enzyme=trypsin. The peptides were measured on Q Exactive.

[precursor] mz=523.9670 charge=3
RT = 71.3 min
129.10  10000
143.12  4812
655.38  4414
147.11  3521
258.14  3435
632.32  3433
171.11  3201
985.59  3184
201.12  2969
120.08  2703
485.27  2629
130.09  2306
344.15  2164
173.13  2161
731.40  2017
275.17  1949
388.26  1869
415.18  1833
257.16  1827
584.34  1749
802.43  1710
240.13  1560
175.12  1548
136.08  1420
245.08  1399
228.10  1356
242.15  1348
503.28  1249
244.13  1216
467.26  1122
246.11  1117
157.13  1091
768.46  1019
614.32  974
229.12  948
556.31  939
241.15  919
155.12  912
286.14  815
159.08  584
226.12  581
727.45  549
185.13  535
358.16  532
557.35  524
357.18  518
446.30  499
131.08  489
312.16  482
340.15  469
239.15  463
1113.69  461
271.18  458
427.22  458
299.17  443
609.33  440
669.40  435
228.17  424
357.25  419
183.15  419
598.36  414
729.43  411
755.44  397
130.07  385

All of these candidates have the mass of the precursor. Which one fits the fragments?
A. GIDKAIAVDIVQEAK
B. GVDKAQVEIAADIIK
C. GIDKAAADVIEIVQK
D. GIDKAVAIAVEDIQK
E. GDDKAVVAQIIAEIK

Result: D, GIDKAVAIAVEDIQK. How many b and y ions match? 8 for A, 1 for B, 6 for C, 13 for D and 1 for E.

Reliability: firm, 99%
Annotation: [(129.10, "y1-H2O"), (130.09, "y1-NH3"), (143.12, "a2"), (147.11, "y1"), (157.13, "internal AI-CO"), (171.11, "b2"), (185.13, "internal AI"), (201.12, "internal ID-CO"), (229.12, "internal ID"), (242.15, "internal IQ"), (244.13, "internal DK"), (245.08, "internal ED"), (257.16, "y2-H2O"), (258.14, "a3"), (275.17, "y2"), (286.14, "b3"), (340.15, "internal EDI-H2O"), (344.15, "internal VED"), (357.18, "internal DIQ"), (358.16, "internal EDI"), (388.26, "y3"), (415.18, "internal AVED"), (467.26, "b5-H2O"), (485.27, "b5"), (503.28, "y4"), (584.34, "b6"), (614.32, "y5-H2O"), (632.32, "y5"), (655.38, "b7"), (731.40, "y6"), (768.46, "b8"), (802.43, "y7")]